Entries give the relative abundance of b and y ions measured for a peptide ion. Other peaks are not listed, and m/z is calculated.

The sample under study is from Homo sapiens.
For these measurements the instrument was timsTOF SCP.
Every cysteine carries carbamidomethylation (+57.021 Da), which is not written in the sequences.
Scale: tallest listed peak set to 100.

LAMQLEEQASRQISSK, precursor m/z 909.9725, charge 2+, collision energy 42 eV
234.145 91 y2
434.261 47 y4
444.228 100 b4
562.320 78 y5
815.397 55 b7
1133.591 55 y10

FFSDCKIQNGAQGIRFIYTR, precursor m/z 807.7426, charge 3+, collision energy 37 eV
276.167 35 y2
295.144 100 b2
382.176 21 b3
428.245 31 y6²⁺
439.230 36 y3
497.203 53 b4
513.298 52 y8²⁺
552.314 31 y4
577.327 58 y9²⁺
612.846 55 y10²⁺
641.357 32 y11²⁺
657.234 56 b5
698.378 92 y12²⁺
699.382 17 y5
762.408 50 y13²⁺
785.329 47 b6
818.950 44 y14²⁺
882.997 31 y15²⁺
898.413 46 b7
963.012 30 y16²⁺
1020.526 37 y17²⁺
1026.471 32 b8
1064.042 70 y18²⁺
1073.531 7 b18²⁺

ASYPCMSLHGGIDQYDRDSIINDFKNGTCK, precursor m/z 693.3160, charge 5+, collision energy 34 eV
307.143 47 y2
408.191 95 y3
427.713 100 y7²⁺
465.213 77 y4
485.227 83 y8²⁺
542.248 95 y9²⁺
579.223 50 b5
579.255 83 y5
581.244 41 b11²⁺
598.790 57 y10²⁺
637.786 80 b12²⁺
655.332 57 y11²⁺
695.300 22 b13²⁺
707.350 53 y6
710.264 46 b6
759.329 25 b14²⁺
834.412 83 y14²⁺
854.419 17 y7
910.380 30 b8
969.446 52 y8
1083.489 49 y9
1151.542 27 y19²⁺
1196.573 30 y10
1396.689 21 y12

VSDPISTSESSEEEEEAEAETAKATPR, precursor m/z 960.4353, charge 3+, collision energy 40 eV
302.135 45 b3
373.219 43 y3
399.187 19 b4
512.271 10 b5
572.801 47 y11²⁺
599.304 72 b6
700.351 29 b7
744.436 30 y7
787.383 100 b8
873.479 29 y8
944.516 39 y9
1090.477 62 y20²⁺
1090.490 61 b11
1218.525 19 b23²⁺

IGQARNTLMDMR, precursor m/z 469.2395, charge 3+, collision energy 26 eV
306.159 100 y2
421.186 28 y3
526.310 6 b5
552.227 20 y4
554.273 14 y9²⁺
618.303 75 y10²⁺
640.353 10 b6
646.814 69 y11²⁺
741.400 28 b7
766.359 39 y6
880.402 6 y7

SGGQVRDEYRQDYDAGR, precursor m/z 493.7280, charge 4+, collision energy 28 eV
303.178 85 y3
412.680 88 y7²⁺
418.204 100 y4
490.731 97 y8²⁺
572.263 33 y9²⁺
581.268 45 y5
694.297 65 y11²⁺
696.295 34 y6
696.319 80 b12²⁺
700.337 96 b7
824.353 38 y7

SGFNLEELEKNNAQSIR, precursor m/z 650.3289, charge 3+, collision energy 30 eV
288.203 24 y2
292.129 48 b3
375.235 82 y3
406.172 31 b4
465.759 79 y8²⁺
503.294 58 y4
519.256 49 b5
530.281 20 y9²⁺
574.331 41 y5
586.823 58 y10²⁺
631.307 9 b11²⁺
648.299 21 b6
651.344 90 y11²⁺
688.328 21 b12²⁺
688.374 44 y6
715.865 100 y12²⁺
723.847 40 b13²⁺
772.407 88 y13²⁺
777.341 25 b7
802.417 22 y7
829.429 40 y14²⁺
902.963 16 y15²⁺
930.512 24 y8
931.474 32 y16²⁺
1059.554 13 y9
1172.638 12 y10

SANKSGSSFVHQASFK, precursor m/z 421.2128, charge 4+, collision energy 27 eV
294.181 18 y2
359.188 53 y6²⁺
381.213 42 y3
408.722 73 y7²⁺
452.250 9 y4
488.246 18 b5
569.288 22 y10²⁺
580.309 15 y5
615.797 100 b12²⁺
641.315 21 y12²⁺
717.368 18 y6
816.436 56 y7